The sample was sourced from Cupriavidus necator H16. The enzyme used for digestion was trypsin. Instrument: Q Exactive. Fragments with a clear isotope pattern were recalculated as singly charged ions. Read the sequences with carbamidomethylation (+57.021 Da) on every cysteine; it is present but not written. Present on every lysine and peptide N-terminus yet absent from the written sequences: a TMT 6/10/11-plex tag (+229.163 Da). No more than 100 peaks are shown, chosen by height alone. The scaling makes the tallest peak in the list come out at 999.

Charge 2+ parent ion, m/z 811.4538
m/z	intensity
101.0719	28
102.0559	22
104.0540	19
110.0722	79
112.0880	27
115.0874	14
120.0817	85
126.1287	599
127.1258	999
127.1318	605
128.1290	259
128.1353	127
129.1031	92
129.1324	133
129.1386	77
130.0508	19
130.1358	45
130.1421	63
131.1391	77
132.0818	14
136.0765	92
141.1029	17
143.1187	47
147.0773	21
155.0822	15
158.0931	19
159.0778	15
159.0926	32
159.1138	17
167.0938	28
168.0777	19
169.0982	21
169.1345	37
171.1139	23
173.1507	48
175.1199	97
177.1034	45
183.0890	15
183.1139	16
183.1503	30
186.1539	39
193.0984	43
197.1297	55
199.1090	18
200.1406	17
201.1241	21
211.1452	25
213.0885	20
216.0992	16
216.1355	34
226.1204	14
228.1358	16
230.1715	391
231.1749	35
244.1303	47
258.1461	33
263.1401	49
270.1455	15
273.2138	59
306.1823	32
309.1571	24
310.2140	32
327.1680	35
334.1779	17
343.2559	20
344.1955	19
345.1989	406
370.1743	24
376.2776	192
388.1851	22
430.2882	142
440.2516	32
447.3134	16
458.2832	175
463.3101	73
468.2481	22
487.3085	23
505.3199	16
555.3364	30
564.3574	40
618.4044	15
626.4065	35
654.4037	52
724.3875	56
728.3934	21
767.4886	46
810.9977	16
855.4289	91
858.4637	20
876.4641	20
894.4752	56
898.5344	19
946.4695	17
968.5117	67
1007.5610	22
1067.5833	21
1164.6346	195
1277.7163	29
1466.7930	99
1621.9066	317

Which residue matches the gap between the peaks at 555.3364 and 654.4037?
The interval measures 99.0673 and matches valine (V), residue mass 99.0684.

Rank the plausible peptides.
{"DIPVIMCTSK": "99%"}

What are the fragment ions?
immonium M	104.05
reporter	126.13
reporter	127.13
reporter	127.13
reporter	128.13
reporter	128.14
reporter	129.13
reporter	129.14
reporter	130.14
reporter	130.14
reporter	131.14
intact tag	230.17
intact tag isotope	231.17
internal-IPV	310.21
b1	345.20
y1	376.28
a2	430.29
b2	458.28
y2	463.31
b3	555.34
y3	564.36
a4	626.41
b4	654.40
y4	724.39
b5	767.49
y5	855.43
b6	898.53
y6	968.51
y7	1067.58
y8	1164.63
y9	1277.72
precursor	1621.91